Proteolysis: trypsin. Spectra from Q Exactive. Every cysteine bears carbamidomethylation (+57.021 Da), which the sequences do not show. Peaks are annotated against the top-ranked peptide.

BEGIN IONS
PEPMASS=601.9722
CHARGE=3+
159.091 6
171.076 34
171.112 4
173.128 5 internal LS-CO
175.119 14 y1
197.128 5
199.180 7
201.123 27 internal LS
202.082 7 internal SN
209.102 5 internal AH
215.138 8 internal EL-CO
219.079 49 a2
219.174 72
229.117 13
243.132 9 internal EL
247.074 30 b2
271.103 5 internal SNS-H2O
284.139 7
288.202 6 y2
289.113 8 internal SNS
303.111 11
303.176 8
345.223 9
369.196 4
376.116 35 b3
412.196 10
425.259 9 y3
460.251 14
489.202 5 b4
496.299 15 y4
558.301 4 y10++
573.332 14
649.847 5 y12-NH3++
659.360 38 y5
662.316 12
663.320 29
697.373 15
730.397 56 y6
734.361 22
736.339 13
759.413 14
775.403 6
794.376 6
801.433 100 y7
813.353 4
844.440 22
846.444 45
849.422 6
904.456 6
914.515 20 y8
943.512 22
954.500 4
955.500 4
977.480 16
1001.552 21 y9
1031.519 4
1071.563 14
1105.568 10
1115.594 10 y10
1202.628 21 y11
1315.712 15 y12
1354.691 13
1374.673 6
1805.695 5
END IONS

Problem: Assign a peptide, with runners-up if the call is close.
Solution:
1. DMELLSNSLAAYAHIR: 99%

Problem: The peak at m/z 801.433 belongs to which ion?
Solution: Identity of m/z 801.433: y7 - the last 7 residues (AAYAHIR), charge 1+.

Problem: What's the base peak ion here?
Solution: m/z 801.433 represents y7, namely the last 7 residues (AAYAHIR), charge 1+.

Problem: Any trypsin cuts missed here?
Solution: Count: 0.